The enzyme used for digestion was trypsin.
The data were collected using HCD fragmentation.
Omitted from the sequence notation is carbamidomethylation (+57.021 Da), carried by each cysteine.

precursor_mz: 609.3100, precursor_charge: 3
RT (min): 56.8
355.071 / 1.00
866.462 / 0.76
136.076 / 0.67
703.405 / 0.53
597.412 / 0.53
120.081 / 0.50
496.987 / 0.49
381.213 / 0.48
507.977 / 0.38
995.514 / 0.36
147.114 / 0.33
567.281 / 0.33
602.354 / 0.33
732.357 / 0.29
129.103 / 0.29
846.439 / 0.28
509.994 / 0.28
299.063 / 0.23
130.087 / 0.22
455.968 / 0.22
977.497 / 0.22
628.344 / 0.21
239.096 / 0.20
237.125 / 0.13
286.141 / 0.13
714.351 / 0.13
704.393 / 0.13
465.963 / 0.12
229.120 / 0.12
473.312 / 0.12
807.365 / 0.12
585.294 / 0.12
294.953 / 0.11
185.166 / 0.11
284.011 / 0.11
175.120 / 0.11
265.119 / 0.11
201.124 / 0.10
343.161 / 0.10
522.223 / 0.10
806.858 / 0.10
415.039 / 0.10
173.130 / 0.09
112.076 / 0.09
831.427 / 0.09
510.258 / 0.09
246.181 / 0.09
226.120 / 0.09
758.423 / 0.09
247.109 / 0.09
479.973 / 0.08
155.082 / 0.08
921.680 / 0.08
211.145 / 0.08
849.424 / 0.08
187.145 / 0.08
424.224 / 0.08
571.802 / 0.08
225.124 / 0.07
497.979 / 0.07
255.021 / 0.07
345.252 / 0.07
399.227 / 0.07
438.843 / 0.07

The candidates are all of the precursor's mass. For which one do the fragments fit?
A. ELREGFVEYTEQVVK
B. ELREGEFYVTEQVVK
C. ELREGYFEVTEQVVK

A fits best.

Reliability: very likely, 90%
Annotated peaks: y7 = 866.46 | imm Y = 136.08 | y6 = 703.41 | imm F = 120.08 | y8 = 995.51 | y1 = 147.11 | b5-18 = 567.28 | y5 = 602.35 | b6 = 732.36 | y1-18 = 129.10 | y1-17 = 130.09 | y8-18 = 977.50 | YT-28 internal = 237.13 | y12(2+) = 714.35 | VE internal = 229.12 | y4 = 473.31 | b5 = 585.29 | YT internal = 265.12 | VE-28 internal = 201.12 | YTEQ internal = 522.22 | y3(2+) = 173.13 | b7 = 831.43 | b4-18 = 510.26 | y2 = 246.18 | YT-18 internal = 247.11 | y7-17 = 849.42 | b2-18 = 225.12 | y3 = 345.25